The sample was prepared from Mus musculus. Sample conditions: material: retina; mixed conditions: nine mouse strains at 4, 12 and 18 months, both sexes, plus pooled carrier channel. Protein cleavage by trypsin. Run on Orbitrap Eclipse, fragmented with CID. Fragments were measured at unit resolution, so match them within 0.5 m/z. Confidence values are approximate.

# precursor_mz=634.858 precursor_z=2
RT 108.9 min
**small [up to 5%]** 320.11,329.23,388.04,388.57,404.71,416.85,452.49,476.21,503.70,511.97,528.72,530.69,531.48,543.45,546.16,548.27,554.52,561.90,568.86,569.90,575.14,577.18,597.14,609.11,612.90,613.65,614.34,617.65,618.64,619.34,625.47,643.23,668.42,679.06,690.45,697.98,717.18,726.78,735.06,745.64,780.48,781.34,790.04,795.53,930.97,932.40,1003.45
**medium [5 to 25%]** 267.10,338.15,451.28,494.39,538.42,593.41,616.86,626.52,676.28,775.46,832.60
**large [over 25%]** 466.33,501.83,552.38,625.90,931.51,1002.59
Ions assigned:
267.10: y2
320.11: y3-H2O
338.15: y3
494.39: y5
593.41: y6
625.90: prec-H2O++
676.28: b3
775.46: b4
832.60: b5
931.51: b6
932.40: b6 iso1
1002.59: b7
1003.45: b7 iso1
Candidates, best first:
1. [+304.2071]-EEIVGVATF (99%)
PTMs: a TMTpro tag on the N-terminus; Chemical formula: C52[13C]7H94N10[15N]2O18; Monoisotopic mass: 1267.6985 Da; Intensity explained: 46%; Bonds covered: 5 of 8; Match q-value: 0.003; Specificity: one end was not made by the enzyme